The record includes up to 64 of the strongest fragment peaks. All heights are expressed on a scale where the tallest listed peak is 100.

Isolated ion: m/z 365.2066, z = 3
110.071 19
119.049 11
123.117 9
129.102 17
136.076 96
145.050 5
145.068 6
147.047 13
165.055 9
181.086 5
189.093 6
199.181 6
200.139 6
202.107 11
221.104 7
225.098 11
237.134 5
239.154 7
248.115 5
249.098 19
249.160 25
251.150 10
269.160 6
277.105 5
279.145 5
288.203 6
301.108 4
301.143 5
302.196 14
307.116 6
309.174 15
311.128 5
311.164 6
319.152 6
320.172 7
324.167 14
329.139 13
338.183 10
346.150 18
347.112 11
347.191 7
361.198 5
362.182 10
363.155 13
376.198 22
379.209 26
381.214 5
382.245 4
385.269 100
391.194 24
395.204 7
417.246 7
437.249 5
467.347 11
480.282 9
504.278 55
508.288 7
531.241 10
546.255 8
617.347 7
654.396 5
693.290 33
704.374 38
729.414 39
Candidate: YILSHVAKY (confidence 98%)
Chemical formula: C53H80N12O13
Monoisotopic mass: 1092.5968 Da
Precursor mass error: +1.1 ppm
Bonds covered: 4 of 8
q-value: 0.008
Taxon: Homo sapiens
Observed mass: 1092.598 Da
Order taken from the database: Y1-L3, A7-Y9
Peak assignments:
110.071 19 imm. H
119.049 11 ?
123.117 9 ?
129.102 17 ?
136.076 96 imm. Y
145.050 5 ?
145.068 6 ?
147.047 13 ?
165.055 9 ?
181.086 5 ?
189.093 6 ?
199.181 6 ?
200.139 6 ?
202.107 11 ?
221.104 7 ?
225.098 11 ?
237.134 5 ?
239.154 7 ?
248.115 5 ?
249.098 19 ?
249.160 25 a(2)
251.150 10 ?
269.160 6 ?
277.105 5 ?
279.145 5 ?
288.203 6 ?
301.108 4 ?
301.143 5 ?
302.196 14 ?
307.116 6 ?
309.174 15 y(5)^2+
311.128 5 ?
311.164 6 ?
319.152 6 ?
320.172 7 int. LSH-H2O
324.167 14 int. SHV
329.139 13 ?
338.183 10 int. LSH
346.150 18 ?
347.112 11 ?
347.191 7 ?
361.198 5 ?
362.182 10 ?
363.155 13 ?
376.198 22 ?
379.209 26 ?
381.214 5 y(3)
382.245 4 ?
385.269 100 ?
391.194 24 ?
395.204 7 int. SHVA
417.246 7 ?
437.249 5 int. LSHV
467.347 11 ?
480.282 9 y(4)
504.278 55 ?
508.288 7 ?
531.241 10 ?
546.255 8 ?
617.347 7 y(5)
654.396 5 ?
693.290 33 ?
704.374 38 y(6)
729.414 39 ?

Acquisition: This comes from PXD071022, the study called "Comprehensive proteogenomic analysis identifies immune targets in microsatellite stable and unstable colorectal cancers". Sample source (organism): Homo sapiens. Sample conditions: material: primary tumor tissue (colon); clinical group: colorectal adenocarcinoma; extract: HLA class I peptides (W6/32 immunoprecipitation). Digestion: none; peptides measured without protease treatment. The peptides were measured on Orbitrap Ascend.